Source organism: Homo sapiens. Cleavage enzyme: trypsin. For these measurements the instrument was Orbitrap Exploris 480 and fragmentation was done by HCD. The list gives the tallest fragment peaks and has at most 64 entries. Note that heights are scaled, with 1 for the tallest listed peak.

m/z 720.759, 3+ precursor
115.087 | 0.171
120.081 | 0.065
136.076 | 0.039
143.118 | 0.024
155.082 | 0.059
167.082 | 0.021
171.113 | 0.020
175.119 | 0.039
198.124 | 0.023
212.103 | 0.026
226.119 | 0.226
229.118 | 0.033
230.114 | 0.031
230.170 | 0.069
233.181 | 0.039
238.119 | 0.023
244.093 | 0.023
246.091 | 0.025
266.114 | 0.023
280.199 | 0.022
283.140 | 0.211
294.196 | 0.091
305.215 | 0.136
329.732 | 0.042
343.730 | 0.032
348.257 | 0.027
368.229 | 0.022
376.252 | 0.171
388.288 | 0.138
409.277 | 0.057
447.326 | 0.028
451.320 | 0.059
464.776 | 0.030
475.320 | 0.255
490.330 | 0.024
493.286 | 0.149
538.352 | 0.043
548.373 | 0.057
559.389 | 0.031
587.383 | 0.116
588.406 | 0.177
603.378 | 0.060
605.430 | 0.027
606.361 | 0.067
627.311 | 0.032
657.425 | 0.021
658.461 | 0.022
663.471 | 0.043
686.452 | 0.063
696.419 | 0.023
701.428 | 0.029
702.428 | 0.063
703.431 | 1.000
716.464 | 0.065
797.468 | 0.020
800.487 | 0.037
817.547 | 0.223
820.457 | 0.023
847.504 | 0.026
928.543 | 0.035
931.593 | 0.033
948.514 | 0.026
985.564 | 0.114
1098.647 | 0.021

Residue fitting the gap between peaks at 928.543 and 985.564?
Gap 57.021: glycine (G), residue mass 57.021.

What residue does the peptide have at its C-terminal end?
Leucine or isoleucine, written L/I.

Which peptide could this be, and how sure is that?
(tmtpro)-AVLDPQGLMNPGK(tmtpro)VL
Match confidence: very strong

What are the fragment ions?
[(663.471, "y3"), (817.547, "y5"), (409.277, "y5^2"), (931.593, "y6"), (376.252, "b1"), (475.320, "b2"), (588.406, "b3"), (703.431, "b4"), (800.487, "b5"), (928.543, "b6"), (985.564, "b7"), (1098.647, "b8"), (348.257, "a1"), (447.326, "a2"), (143.118, "int GL-CO"), (155.082, "int PG"), (171.113, "int GL"), (198.124, "int PQ-CO"), (212.103, "int NP"), (226.119, "int PQ"), (229.118, "int LD"), (246.091, "int MN"), (283.140, "int PQG"), (490.330, "int GK(tmtpro)"), (587.383, "int PGK(tmtpro)"), (686.452, "int PGK(tmtpro)V"), (701.428, "int NPGK(tmtpro)"), (305.215, "cleaved tag")]